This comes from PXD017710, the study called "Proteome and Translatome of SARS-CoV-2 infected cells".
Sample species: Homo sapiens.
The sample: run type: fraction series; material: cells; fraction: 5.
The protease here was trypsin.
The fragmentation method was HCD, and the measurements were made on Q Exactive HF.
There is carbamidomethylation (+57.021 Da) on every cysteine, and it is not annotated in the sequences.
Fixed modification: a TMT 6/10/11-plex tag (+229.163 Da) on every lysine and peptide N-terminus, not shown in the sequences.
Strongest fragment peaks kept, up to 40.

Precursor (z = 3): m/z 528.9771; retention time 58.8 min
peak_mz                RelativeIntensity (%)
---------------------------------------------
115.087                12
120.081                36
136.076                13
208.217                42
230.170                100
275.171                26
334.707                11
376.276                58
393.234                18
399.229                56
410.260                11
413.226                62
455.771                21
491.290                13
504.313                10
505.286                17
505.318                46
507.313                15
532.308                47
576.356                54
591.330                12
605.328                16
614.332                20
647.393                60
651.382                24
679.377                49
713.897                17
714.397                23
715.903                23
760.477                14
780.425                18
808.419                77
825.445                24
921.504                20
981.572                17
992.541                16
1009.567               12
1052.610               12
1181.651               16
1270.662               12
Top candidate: YRFEIAAEK
Estimated probability: 99%
Not ruled out: none
Mods: only the fixed ones; Elemental formula: C68[13C]8H119N15[15N]2O19; Error: +1.1 ppm; Intensity explained: 68%; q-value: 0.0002; Protein match: Phytanoyl-CoA hydroxylase-interacting protein-like (PHYHIPL, Q96FC7); Residues: 250-258; Neutral mass: 1583.909 Da; Order not shown by the fragments: F3-E4
Fragment assignments:
- imm(F), 120.081
- imm(Y), 136.076
- cleaved tag, 230.170
- b2++, 275.171
- y1, 376.276
- b1, 393.234
- b4++, 413.226
- b6++, 505.286
- y2, 505.318
- b2-NH3, 532.308
- y3, 576.356
- b8++, 605.328
- y4, 647.393
- b3-NH3, 679.377
- y5, 760.477
- b4-NH3, 808.419
- b4, 825.445
- b5-NH3, 921.504
- a6, 981.572
- b6-NH3, 992.541
- b6, 1009.567